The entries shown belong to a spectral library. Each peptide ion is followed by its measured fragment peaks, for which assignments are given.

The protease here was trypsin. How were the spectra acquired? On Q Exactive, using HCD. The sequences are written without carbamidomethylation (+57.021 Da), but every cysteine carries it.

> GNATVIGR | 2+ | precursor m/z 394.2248
55.055   6
63.440   10
70.066   7
72.082   92 (V immonium)
74.061   14 (T immonium)
75.056   6
84.081   10
86.097   41 (L/I immonium)
96.815   3
96.822   7
101.071   6
110.071   5
127.050   30
129.102   10
130.086   5
136.076   40
143.118   6
144.077   7 (a2)
147.113   11
155.045   30 (b2-NH3)
158.092   7 (y1-NH3)
172.072   100 (b2)
173.092   7 (AT internal)
173.129   3 (TV-CO internal)
175.119   23 (y1)
187.144   26
198.087   20
201.123   10 (TV internal)
213.159   3 (VI internal)
214.117   3
215.114   12 (a3)
215.139   7
226.082   15 (b3-NH3)
232.141   30 (y2)
235.144   22
242.114   7
243.108   15 (b3)
281.125   11
299.134   28
299.687   7 (y6-H2O²⁺)
309.119   16
310.175   15
326.144   7 (b4-H2O)
327.129   11 (b4-NH3)
328.198   6 (y3-NH3)
339.190   6
345.224   69 (y3)
367.701   3
368.201   3
376.705   27
380.149   3
380.192   9
385.218   3 (precursor-H2O²⁺)
408.188   6
422.214   6
444.293   81 (y4)
461.231   4
475.268   7
526.251   21
545.340   55 (y5)
574.329   17
598.365   7 (y6-H2O)
616.377   26 (y6)
689.314   6
Match probability: 99%

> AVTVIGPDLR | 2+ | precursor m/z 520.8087
72.082   42 (V immonium)
74.061   11 (T immonium)
84.045   9
84.081   24
86.097   100 (L/I immonium)
87.056   9
96.822   12
101.071   7
102.055   9
110.071   6
120.081   42
129.102   45
130.086   7
133.086   5
136.076   17
143.118   50 (a2)
147.113   22
155.081   6
159.076   6
171.113   20 (b2)
173.128   20
175.119   22 (y1)
186.087   6
193.097   6
199.181   13
201.123   17
227.175   27
235.107   16
235.144   7
240.134   6
254.150   26 (b3-H2O)
262.139   11
263.103   11
272.160   16 (b3)
276.172   8
285.123   20
286.175   11
288.203   27 (y2)
294.181   75
303.134   44
325.224   5
353.217   15 (b4-H2O)
371.229   9 (b4)
374.243   6
406.223   7
407.268   8
423.218   6
447.217   12
458.734   14
500.282   7 (y4)
515.277   6
516.291   8
543.789   7
557.304   43 (y5)
560.300   6
657.309   8
659.324   6
660.331   9
670.387   45 (y6)
720.349   25
748.370   7
755.367   5
769.458   10 (y7)
870.505   14 (y8)
Match probability: 99%

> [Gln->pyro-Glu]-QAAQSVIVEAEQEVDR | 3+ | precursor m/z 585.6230
129.102   20
136.076   26
143.118   20
157.133   11
169.133   12
171.112   29
175.119   44 (y1)
183.076   11 (b2)
185.165   34
186.124   10
187.108   10
197.128   10
199.108   10
199.180   19
200.103   21
201.087   17
201.123   22
203.121   10
204.135   22
213.160   28
226.119   13 (a3)
227.175   11
228.134   23
229.117   21
239.175   14
240.097   10
254.114   17 (b3)
271.140   17 (AAQ internal)
284.196   57
288.203   23
290.145   30 (y2)
298.140   10
300.191   12 (SVI internal)
314.654   10 (y5-H2O²⁺)
341.219   16
369.286   11
382.171   34 (b4)
389.214   29 (y3)
414.271   100
451.193   27 (b5-H2O)
466.302   11
469.201   19 (b5)
494.296   15
518.256   45 (y4)
545.312   51
550.260   56 (b6-H2O)
558.337   12
568.270   26 (b6)
569.285   11
629.289   21 (y5-NH3)
646.314   55 (y5)
658.395   29
681.354   29 (b7)
728.442   16
764.426   10
772.437   83
775.353   34 (y6)
780.426   13 (b8)
846.392   50 (y7)
885.521   74
957.425   13 (y8-H2O)
975.436   45 (y8)
1055.631   33
1074.507   21 (y9)
Match probability: 99%

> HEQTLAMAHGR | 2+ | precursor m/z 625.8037
96.820   19
101.071   20 (Q immonium)
110.072   58 (H immonium)
129.102   42
130.086   20
136.076   13
141.066   39
147.113   34
158.092   11 (y1-NH3)
175.119   19 (y1)
183.112   11
187.071   15
198.087   16
200.139   33
212.103   12
228.134   32
239.114   15 (a2)
249.099   16 (b2-H2O)
258.107   16
267.108   56 (b2)
269.124   44
333.178   15
340.197   13
351.166   12
368.193   27
377.157   17 (b3-H2O)
386.163   15
396.189   21
397.171   39
398.167   24
414.198   25
415.194   26
439.231   27
467.225   18
468.210   12
480.206   11
485.241   21
497.234   16
508.254   17
514.261   33
526.220   26
531.278   30
536.246   22
537.237   11
554.258   20
555.293   13
573.771   13
580.270   22
590.254   11
597.299   84
603.786   12
604.777   13
607.278   38
608.265   100
615.818   11
616.314   20
616.805   35 (precursor-H2O²⁺)
642.313   20 (y6)
718.364   34
755.398   12 (y7)
776.390   15
856.442   20 (y8)
984.503   52 (y9)
1113.543   24 (y10)
Match probability: 99%

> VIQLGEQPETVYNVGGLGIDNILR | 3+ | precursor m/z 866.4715
185.165   10 (a2)
186.123   5 (NV-CO internal)
199.181   5
201.123   4 (TV internal)
213.159   8 (b2)
214.118   7 (NV internal)
217.082   4
227.102   4 (PE internal)
228.134   3 (NI internal)
242.149   7 (IQ internal)
278.113   13 (YN internal)
288.203   6 (y2)
310.139   6 (PET-H2O internal)
328.150   5 (PET internal)
330.166   17 (ETV internal)
341.218   32 (b3)
377.181   4 (VYN internal)
415.234   4
428.213   6 (QLGE internal)
447.219   4
454.303   8 (b4)
511.326   4 (b5)
515.330   14 (y4)
539.268   5
556.272   6
588.816   8
602.303   15
603.299   4
630.358   19 (y5)
640.368   11 (b6)
645.301   5
669.354   4
704.323   9 (PETVYN internal)
717.321   4
743.441   14 (y6)
768.427   24 (b7)
786.393   4
800.459   79 (y7)
803.389   13
832.357   12
906.981   4 (y17-NH3²⁺)
913.551   9 (y8)
914.572   5
915.498   5 (y17²⁺)
931.429   6
970.568   24 (y9)
994.521   4 (b9)
1027.589   100 (y10)
1045.466   12
1077.557   6 (b10-H2O)
1095.572   7 (b10)
1117.516   4
1126.660   15 (y11)
1144.536   10
1176.626   8 (b11-H2O)
1194.637   11 (b11)
1222.633   4
1223.651   4
1240.701   16 (y12)
1289.604   22
1357.699   4 (b12)
1369.703   3
1403.761   11 (y13)
1471.742   4 (b13)
Match probability: 99%